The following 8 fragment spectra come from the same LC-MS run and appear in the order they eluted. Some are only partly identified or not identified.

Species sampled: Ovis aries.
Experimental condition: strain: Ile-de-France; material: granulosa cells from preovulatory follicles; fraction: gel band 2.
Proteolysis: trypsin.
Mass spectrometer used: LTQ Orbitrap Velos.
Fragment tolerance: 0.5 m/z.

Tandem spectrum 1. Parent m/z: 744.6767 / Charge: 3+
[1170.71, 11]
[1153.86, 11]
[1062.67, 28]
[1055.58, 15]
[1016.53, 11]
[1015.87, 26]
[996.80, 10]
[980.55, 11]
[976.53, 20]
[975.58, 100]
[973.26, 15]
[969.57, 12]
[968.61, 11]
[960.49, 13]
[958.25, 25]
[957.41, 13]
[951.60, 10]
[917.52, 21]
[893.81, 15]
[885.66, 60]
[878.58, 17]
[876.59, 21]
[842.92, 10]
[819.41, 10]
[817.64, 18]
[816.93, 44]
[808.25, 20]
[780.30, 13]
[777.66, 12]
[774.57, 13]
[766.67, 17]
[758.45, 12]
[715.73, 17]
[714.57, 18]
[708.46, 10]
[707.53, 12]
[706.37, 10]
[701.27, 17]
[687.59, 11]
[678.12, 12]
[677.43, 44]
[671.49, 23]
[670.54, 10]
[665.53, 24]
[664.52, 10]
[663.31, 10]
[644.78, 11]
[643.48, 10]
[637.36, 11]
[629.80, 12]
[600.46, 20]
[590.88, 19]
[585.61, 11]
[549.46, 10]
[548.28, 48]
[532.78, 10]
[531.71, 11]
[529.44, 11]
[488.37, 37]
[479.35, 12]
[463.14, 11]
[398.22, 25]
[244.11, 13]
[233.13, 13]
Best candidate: SDPYHTTTGPLSPSKDC(cam)GSPK (99%)
Molecular formula: C94H146N26O35S
Neutral mass: 2231.008 Da
Order taken from the database: S1-D2, P3-Y4, S14-K15, C17-G18, P20-K21
Ion assignments: y2 at 244.11, y5 at 548.28, y6 at 663.31, y8 at 878.58, y9 at 975.58, y9^2 at 488.37, y10 at 1062.67, y13^2 at 665.53, y15^2 at 766.67, y16^2 at 816.93, y17^2 at 885.66, y19^2 at 1015.87, b4 at 463.14, b5 at 600.46, b6 at 701.27, b9 at 960.49, b10^2 at 529.44, b11 at 1170.71, b13^2 at 678.12, b16^2 at 842.92, b18^2 at 951.60, y5 isotope at 549.46, y9 isotope at 976.53

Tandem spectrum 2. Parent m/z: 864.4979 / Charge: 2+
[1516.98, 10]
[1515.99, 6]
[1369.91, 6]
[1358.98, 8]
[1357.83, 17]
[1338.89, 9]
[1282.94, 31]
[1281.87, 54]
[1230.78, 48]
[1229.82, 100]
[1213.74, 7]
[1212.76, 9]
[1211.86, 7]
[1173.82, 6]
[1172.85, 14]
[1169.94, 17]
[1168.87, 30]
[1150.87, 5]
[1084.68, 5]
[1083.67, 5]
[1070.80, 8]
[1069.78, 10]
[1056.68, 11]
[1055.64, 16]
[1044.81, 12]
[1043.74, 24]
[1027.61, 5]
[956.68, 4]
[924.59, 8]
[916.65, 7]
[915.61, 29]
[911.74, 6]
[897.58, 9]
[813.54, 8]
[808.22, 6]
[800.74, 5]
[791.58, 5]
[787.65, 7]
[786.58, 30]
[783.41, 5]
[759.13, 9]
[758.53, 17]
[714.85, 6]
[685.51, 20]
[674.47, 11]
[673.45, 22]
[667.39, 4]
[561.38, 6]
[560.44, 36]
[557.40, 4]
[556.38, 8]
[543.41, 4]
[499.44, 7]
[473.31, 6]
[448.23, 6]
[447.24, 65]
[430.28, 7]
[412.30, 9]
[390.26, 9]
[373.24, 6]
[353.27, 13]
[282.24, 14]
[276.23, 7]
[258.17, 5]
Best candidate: LVSAKGEKELLIGNEK (99%)
Molecular formula: C76H134N20O25
Neutral mass: 1726.981 Da
Order taken from the database: S3-A4
Ion assignments: y2 at 276.23, y3 at 390.26, y4 at 447.24, y5 at 560.44, y6 at 673.45, y7 at 786.58, y8 at 915.61, y9 at 1043.74, y10 at 1172.85, y11 at 1229.82, y12 at 1357.83, y14 at 1515.99, y14^2 at 758.53, y15^2 at 808.22, b5 at 499.44, b6 at 556.38, b7 at 685.51, b8 at 813.54, b10 at 1055.64, b11 at 1168.87, b12 at 1281.87, b13 at 1338.89, b15^2 at 791.58, y2-H2O at 258.17, y3-NH3 at 373.24, y4-NH3 at 430.28, y5-NH3 at 543.41, y8-H2O at 897.58, y11-H2O at 1211.86, y11-NH3 at 1212.76, b3-H2O at 282.24, b4-H2O at 353.27, b7-H2O at 667.39, b9-H2O at 924.59, b11-H2O at 1150.87, a10 at 1027.61, y4 isotope at 448.23, y5 isotope at 561.38, y6 isotope at 674.47, y7 isotope at 787.65, y8 isotope at 916.65, y9 isotope at 1044.81, b10 isotope at 1056.68, b11 isotope at 1169.94, y10 isotope at 1173.82, y11-NH3 isotope at 1213.74, y11 isotope at 1230.78, b12 isotope at 1282.94, y12 isotope at 1358.98

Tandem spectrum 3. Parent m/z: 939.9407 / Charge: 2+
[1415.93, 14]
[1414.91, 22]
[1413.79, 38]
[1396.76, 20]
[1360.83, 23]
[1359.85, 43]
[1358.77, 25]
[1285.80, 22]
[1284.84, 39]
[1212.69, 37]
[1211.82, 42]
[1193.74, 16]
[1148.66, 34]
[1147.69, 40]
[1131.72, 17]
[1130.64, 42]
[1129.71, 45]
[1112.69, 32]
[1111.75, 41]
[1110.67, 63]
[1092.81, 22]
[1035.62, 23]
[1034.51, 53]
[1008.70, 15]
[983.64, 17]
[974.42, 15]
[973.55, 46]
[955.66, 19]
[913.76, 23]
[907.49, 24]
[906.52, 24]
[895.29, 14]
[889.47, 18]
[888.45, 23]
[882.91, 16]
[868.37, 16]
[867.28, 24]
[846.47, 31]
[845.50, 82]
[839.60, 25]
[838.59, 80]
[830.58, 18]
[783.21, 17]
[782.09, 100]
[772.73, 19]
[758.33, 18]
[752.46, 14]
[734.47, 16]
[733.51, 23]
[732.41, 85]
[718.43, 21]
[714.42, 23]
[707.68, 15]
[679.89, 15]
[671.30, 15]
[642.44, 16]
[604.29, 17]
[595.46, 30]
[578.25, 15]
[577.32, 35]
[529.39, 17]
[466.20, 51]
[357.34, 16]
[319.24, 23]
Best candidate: NSDGFFTHKLHEFDGK (99%)
Molecular formula: C85H119N23O26
Neutral mass: 1877.867 Da
Order taken from the database: N1-D3, G4-F5, G15-K16
Ion assignments: y3 at 319.24, y4 at 466.20, y5 at 595.46, y6 at 732.41, y7 at 845.50, y8 at 973.55, y9 at 1110.67, y10 at 1211.82, y11 at 1358.77, y11^2 at 679.89, y13^2 at 782.09, b8 at 906.52, b9 at 1034.51, b10 at 1147.69, b11 at 1284.84, b12 at 1413.79, b12^2 at 707.68, b14^2 at 838.59, y6-H2O at 714.42, y8-H2O at 955.66, y10-H2O at 1193.74, b4-NH3 at 357.34, b7-NH3 at 752.46, b8-H2O at 888.45, b10-H2O at 1129.71, b12-NH3 at 1396.76, y6 isotope at 733.51, y7 isotope at 846.47, y8 isotope at 974.42, b9 isotope at 1035.62, y9 isotope at 1111.75, b10 isotope at 1148.66, y10 isotope at 1212.69, b11 isotope at 1285.80, b12 isotope at 1414.91

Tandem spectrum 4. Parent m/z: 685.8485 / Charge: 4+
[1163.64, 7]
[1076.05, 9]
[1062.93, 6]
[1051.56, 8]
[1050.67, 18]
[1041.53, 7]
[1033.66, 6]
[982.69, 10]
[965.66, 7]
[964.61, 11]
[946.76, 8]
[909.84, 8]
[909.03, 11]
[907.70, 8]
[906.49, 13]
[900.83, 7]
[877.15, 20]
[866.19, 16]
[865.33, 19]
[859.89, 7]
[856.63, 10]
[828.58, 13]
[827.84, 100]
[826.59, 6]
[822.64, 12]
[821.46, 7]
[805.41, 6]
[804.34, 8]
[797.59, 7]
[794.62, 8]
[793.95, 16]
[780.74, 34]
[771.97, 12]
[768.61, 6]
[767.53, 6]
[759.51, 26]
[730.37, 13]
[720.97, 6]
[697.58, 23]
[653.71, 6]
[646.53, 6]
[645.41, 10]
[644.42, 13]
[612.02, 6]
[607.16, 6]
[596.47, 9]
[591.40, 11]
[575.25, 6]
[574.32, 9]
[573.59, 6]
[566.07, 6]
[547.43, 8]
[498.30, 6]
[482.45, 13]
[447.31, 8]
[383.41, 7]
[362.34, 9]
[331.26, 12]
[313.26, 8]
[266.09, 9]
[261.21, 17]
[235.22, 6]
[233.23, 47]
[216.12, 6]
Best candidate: IFTNDADFSGITNDHKPAVSQVVHK (99%)
Molecular formula: C121H186N34O39
Protein match: Uncharacterized protein (A0AC11BDH1)
Taxon: Ovis aries
Neutral mass: 2739.365 Da
Order taken from the database: I1-F2, N4-D5, A6-D7, S9-I11, N13-K16, P17-V19, S20-Q21, V23-K25
Ion assignments: y3 at 383.41, y4 at 482.45, y6 at 697.58, y9 at 964.61, y13^2 at 730.37, y14^2 at 780.74, y17^2 at 909.03, y18^2 at 982.69, y20^2 at 1076.05, y22^3 at 793.95, y23^3 at 827.84, b2 at 261.21, b3 at 362.34, b5 at 591.40, y16-H2O^2 at 856.63, b5-NH3 at 574.32, b6-H2O at 644.42, b7-H2O at 759.51, b8-H2O at 906.49, b10-H2O at 1050.67, b11-H2O at 1163.64, a2 at 233.23, y9 isotope at 965.66

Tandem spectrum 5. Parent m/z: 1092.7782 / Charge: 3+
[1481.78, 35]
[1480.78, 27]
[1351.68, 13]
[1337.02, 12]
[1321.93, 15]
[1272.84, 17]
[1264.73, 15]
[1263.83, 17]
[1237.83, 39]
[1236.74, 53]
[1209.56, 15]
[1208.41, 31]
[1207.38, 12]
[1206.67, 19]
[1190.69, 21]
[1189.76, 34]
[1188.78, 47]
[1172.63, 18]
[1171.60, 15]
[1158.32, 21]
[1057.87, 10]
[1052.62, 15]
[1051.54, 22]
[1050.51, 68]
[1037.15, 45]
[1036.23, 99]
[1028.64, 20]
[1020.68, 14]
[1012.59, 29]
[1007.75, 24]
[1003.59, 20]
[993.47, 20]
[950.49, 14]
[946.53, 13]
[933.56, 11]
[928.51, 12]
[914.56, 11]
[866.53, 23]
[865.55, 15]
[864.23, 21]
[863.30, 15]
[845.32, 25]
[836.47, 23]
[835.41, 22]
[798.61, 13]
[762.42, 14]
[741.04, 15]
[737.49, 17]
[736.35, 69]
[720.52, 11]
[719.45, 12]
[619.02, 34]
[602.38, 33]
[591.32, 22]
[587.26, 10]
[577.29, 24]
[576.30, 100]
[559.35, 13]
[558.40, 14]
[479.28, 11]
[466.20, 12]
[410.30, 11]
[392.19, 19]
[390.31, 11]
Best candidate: QQSTC(cam)KETGWPFC(cam)ADEDWGEKC(cam)PSGC(cam)R (99%)
Molecular formula: C135H198N40O48S4
Neutral mass: 3275.313 Da
Order taken from the database: S3-C5, T8-W10, P11-A14, G25-R27
Ion assignments: y3 at 392.19, y4 at 479.28, y5 at 576.30, y6 at 736.35, y7 at 864.23, y8 at 993.47, y9 at 1050.51, y10 at 1236.74, y10^2 at 619.02, y11 at 1351.68, y12 at 1480.78, y12^2 at 741.04, y13^2 at 798.61, y17^2 at 1036.23, y20^2 at 1208.41, y21^2 at 1272.84, y22^2 at 1337.02, y25^3 at 1007.75, b10 at 1206.67, b20^2 at 1207.38, y5-H2O at 558.40, b5-H2O at 587.26, b7-NH3 at 845.32, b8-NH3 at 946.53, b9 or b17^2 at 1020.68, y5 isotope at 577.29, y6 isotope at 737.49, y9 isotope at 1051.54, y10 isotope at 1237.83

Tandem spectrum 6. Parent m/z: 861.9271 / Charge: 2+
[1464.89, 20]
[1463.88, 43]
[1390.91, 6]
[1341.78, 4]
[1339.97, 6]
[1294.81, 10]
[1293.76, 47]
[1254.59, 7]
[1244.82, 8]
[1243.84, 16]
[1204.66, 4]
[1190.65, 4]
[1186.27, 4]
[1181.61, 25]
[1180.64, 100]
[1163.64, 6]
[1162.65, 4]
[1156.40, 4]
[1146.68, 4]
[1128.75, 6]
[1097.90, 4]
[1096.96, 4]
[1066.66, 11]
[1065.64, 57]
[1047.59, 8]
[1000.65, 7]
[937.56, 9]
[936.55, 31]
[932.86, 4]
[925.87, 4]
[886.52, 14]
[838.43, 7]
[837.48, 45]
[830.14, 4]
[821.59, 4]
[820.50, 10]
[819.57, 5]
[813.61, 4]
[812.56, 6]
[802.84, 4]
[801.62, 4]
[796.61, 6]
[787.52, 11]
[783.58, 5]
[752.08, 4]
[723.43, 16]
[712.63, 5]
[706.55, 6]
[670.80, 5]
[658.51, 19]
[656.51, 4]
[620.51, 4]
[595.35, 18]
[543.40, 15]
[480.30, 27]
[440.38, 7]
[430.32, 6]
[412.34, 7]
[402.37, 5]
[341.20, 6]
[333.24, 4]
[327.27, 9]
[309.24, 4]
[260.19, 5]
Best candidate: MKGLIDEVNQDFTGR (99%)
Molecular formula: C73H119N21O25S
Neutral mass: 1721.840 Da
Order taken from the database: G3-L4, T13-R15
Ion assignments: y3 at 333.24, y4 at 480.30, y5 at 595.35, y6 at 723.43, y7 at 837.48, y8 at 936.55, y9 at 1065.64, y10 at 1180.64, y11 at 1293.76, y13 at 1463.88, y14^2 at 796.61, b2 at 260.19, b4 at 430.32, b5 at 543.40, b6 at 658.51, b7 at 787.52, b8 at 886.52, b9 at 1000.65, b10 at 1128.75, b11 at 1243.84, b12 at 1390.91, y7-H2O at 819.57, y7-NH3 at 820.50, y9-H2O at 1047.59, y10-H2O at 1162.65, y10-NH3 at 1163.64, b4-H2O at 412.34, a4 at 402.37, y7-NH3 isotope at 821.59, y7 isotope at 838.43, y8 isotope at 937.56, y9 isotope at 1066.66, y10 isotope at 1181.61, b11 isotope at 1244.82, y11 isotope at 1294.81, y13 isotope at 1464.89

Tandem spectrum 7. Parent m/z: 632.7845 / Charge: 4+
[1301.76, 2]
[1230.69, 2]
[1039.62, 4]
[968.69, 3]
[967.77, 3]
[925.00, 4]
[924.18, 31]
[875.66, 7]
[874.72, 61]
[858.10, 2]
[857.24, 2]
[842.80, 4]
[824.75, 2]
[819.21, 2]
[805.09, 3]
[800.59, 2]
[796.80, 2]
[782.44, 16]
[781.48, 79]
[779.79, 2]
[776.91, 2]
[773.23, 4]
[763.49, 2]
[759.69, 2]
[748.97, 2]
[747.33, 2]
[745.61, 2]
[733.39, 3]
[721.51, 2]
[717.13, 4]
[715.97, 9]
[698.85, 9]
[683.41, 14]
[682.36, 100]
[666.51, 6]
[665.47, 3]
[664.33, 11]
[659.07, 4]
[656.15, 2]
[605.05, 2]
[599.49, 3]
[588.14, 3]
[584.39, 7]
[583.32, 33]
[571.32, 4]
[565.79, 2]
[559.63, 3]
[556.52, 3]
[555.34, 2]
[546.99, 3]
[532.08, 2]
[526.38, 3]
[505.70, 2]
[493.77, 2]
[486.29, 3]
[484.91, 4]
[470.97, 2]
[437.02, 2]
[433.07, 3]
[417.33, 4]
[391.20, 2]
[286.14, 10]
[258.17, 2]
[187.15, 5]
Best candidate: HGTDDGVVWMNWQGSWYSM(ox)KK (60%); HGTDDGVVWM(ox)NWQGSWYSMKK (30%)
Neutral mass: 2527.109 Da
Ion assignments, taking the likeliest candidate: y10^2 at 659.07, y11^2 at 715.97, y13^2 at 874.72, y14^2 at 924.18, b5 at 526.38, b6 at 583.32, b7 at 682.36, b7-H2O at 664.33, b8-H2O at 763.49, b8 or y12^2 at 781.48, b6 isotope at 584.39, b7-H2O isotope at 665.47, b7 isotope at 683.41

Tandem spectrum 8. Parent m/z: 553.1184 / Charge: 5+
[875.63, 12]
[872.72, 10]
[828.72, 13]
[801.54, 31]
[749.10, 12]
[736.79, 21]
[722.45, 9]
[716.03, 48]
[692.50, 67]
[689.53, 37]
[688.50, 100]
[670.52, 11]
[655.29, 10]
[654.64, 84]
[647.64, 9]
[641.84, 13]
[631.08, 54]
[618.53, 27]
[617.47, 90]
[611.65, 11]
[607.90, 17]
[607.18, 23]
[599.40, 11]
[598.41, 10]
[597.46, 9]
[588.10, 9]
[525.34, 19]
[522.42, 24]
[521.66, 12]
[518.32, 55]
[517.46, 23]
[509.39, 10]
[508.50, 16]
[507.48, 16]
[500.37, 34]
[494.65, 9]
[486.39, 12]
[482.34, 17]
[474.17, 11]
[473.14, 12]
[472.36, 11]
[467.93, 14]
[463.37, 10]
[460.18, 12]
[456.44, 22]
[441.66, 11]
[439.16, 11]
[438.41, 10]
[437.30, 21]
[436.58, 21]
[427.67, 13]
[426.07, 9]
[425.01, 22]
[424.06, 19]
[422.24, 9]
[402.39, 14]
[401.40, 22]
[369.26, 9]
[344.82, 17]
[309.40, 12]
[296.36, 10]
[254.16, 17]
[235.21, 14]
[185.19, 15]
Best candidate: RPYTVAIAAYALALLGKLEDDRLTK (99%)
Molecular formula: C126H209N33O36
Neutral mass: 2760.556 Da
Order taken from the database: R1-P2, Y3-T4, A11-L12, A13-L15, G16-D21, R22-K25
Ion assignments: y4 at 517.46, y10^2 at 588.10, y13^2 at 736.79, y15^2 at 828.72, y17^3 at 631.08, y18^3 at 654.64, y20^3 at 716.03, b2 at 254.16, b4 at 518.32, b5 at 617.47, b5^2 at 309.40, b6 at 688.50, b6^2 at 344.82, b7 at 801.54, b7^2 at 401.40, b9^2 at 472.36, b5-H2O at 599.40, b4-H2O or y4-NH3 at 500.37, b5 isotope at 618.53, b6 isotope at 689.53